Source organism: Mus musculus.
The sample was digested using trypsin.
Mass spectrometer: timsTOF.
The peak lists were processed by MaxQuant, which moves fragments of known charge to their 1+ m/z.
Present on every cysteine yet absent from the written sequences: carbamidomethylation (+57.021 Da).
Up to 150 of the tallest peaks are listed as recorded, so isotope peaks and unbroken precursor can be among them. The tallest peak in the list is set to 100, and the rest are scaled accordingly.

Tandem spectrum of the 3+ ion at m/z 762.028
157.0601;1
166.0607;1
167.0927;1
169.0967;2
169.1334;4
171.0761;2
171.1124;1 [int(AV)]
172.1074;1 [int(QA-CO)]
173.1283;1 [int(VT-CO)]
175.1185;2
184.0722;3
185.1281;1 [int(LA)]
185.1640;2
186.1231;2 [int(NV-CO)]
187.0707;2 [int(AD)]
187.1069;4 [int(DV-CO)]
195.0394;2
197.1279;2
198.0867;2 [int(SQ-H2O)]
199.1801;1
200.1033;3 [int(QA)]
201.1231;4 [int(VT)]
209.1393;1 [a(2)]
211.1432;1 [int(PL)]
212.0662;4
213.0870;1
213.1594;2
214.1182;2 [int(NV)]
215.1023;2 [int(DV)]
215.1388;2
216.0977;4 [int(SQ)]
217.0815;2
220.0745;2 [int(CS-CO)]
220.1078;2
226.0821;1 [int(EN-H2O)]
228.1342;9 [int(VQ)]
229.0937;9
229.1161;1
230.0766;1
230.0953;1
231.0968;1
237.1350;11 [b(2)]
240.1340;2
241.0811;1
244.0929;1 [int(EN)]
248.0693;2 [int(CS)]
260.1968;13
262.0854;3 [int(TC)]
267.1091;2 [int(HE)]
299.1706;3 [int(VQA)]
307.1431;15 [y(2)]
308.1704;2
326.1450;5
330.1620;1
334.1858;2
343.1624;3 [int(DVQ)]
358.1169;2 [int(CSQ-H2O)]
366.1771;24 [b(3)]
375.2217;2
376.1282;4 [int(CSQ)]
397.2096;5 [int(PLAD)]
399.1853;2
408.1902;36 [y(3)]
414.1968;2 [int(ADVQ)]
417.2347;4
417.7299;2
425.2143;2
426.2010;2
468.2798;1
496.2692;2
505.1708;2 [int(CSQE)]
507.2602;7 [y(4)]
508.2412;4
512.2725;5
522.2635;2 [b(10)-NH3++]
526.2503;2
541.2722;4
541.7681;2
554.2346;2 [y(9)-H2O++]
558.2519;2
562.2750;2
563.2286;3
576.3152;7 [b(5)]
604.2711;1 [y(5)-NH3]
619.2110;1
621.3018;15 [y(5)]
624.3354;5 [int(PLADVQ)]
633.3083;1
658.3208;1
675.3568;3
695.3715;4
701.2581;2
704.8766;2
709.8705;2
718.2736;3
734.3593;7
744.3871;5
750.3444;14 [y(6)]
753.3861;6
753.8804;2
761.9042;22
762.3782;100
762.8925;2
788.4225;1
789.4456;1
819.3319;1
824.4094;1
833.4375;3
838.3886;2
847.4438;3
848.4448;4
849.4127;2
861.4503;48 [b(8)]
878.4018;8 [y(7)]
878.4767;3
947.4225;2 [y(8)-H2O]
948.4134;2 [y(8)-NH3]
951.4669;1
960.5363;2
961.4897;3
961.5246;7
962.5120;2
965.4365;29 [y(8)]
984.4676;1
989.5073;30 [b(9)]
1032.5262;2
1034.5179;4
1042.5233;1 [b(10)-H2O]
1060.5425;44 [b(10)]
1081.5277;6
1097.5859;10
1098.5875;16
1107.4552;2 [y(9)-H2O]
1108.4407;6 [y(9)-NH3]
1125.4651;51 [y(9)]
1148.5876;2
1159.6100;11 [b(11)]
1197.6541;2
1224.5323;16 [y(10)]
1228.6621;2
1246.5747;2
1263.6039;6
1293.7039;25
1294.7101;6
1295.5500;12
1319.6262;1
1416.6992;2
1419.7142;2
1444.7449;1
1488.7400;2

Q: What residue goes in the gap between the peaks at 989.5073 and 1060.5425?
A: For a gap of 71.0352, the match is alanine (A), with residue mass 71.0371.

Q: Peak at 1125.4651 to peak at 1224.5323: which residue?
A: Observed 99.0672, residue mass 99.0684, matched to valine (V).

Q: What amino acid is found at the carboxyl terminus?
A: Lysine (K).

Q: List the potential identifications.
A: VHEPLADVQAVCSQENVTCK
Assignment confidence: 99%
Other contenders: none in contention

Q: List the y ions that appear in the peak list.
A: y2, y3, y4, y5, y6, y7, y8, y9 and y10.